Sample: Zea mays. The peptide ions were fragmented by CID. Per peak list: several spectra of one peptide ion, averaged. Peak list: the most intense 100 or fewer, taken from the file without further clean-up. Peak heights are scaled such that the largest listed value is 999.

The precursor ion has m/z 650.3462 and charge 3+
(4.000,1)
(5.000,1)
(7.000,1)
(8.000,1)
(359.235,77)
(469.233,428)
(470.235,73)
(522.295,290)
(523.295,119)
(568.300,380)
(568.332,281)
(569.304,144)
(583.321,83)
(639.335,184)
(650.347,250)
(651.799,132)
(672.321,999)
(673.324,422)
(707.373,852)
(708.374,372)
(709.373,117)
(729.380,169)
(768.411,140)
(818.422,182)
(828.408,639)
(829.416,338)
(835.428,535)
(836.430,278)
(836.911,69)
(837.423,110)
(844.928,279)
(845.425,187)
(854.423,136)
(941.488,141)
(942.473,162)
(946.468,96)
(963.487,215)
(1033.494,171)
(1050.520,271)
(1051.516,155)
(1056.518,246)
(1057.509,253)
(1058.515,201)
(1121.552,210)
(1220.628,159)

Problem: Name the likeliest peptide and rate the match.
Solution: FLPATAQVASQQGQYLAR, probability 99%

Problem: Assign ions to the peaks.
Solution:
m/z 707.373: y6
m/z 835.428: y7
m/z 469.233: internal-PATAQ
m/z 568.300: internal-PATAQV
m/z 708.374: y6+i
m/z 522.295: y4
m/z 844.928: y16²⁺
m/z 836.430: y7+i
m/z 1050.520: y9
m/z 963.487: y8
m/z 1121.552: y10
m/z 845.425: y16²⁺+i
m/z 1033.494: y9-NH3
m/z 729.380: b7
m/z 1220.628: y11
m/z 1051.516: y9+i
m/z 569.304: internal-PATAQV+i
m/z 523.295: y4+i
m/z 709.373: y6+2i
m/z 837.423: y7+2i
m/z 946.468: y8-NH3
m/z 583.321: b6-H2O
m/z 359.235: y3
m/z 470.235: internal-PATAQ+i